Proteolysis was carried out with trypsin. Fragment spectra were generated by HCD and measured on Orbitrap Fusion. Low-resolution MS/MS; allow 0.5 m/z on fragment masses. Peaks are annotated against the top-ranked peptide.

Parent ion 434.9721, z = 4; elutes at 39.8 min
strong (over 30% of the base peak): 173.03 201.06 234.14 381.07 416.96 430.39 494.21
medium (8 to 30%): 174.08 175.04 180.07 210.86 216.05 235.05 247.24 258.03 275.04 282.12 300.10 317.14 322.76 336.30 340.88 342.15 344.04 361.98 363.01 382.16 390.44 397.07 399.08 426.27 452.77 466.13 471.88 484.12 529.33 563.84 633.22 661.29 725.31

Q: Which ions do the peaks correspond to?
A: 234.14 y2 +SK | 381.07 y3 +M[Oxidation] | 494.21 y4 +L | 340.88 y6^2+ +SV | 201.06 b2 +SL | 300.10 b3 +V | 661.29 b6 +SHH | 471.88 b9^2+ +PPS | 529.33 b10^2+ +D | 216.05 y2-H2O | 282.12 b3-H2O | 563.84 b11-H2O^2+ | 173.03 a2 | 430.39 precursor-H2O^4+ | 382.16 y3 13C

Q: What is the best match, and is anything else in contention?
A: SLVSHHPPSDSVLM[Oxidation]SK
Probability: 99%
Alternative assignments: none

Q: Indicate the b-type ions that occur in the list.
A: b2, b3, b6, b9 and b10.